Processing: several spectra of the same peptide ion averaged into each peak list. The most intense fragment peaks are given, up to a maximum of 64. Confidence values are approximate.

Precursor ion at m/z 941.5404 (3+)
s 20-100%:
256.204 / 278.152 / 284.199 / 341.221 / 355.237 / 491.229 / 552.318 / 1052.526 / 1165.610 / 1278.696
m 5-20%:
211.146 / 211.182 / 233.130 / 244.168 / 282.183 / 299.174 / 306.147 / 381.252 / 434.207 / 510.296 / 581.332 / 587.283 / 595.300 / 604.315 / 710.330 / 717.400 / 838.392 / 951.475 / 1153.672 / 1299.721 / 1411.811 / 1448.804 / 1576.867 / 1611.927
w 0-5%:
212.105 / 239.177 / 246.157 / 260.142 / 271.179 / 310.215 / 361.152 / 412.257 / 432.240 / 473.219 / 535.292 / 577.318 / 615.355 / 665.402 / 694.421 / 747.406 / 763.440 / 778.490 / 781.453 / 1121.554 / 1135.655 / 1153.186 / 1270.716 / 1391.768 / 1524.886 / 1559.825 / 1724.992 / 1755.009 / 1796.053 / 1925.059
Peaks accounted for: 256.204: a2; 355.237: b3; 284.199: b2; 341.221: y3; 552.318: y5; 282.183: int. PIA; 1611.927: y14; 581.332: int. PIAVEA; 1411.811: precursor^2; 244.168: y2; 381.252: int. PIAV; 510.296: int. PIAVE; 211.146: int. PI; 212.105: int. PN; 615.355: b5; 778.490: y7; 1135.655: y10; 1724.992: y15; 665.402: y6; 535.292: y5-NH3; 1796.053: y16
Sequence: (cam)-LIAYPIAVEALSLIYNKDLLPNPPK (confidence 0.99)
PTMs: carbamidomethylation on the N-terminus
Intensity explained: 48%
Bonds covered: 12 of 24
Protein match: Maltose/maltodextrin-binding periplasmic protein (malE, P0AEX9)
Position in protein: 129-153
Species: Escherichia coli
Residues whose order the peaks leave open: L1-I2, Y4-P5, I6-E9, S12-Y15, N16-D18, P21-N22, P24-K25

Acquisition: The origin of the sample is Escherichia coli. The fragments were produced by HCD.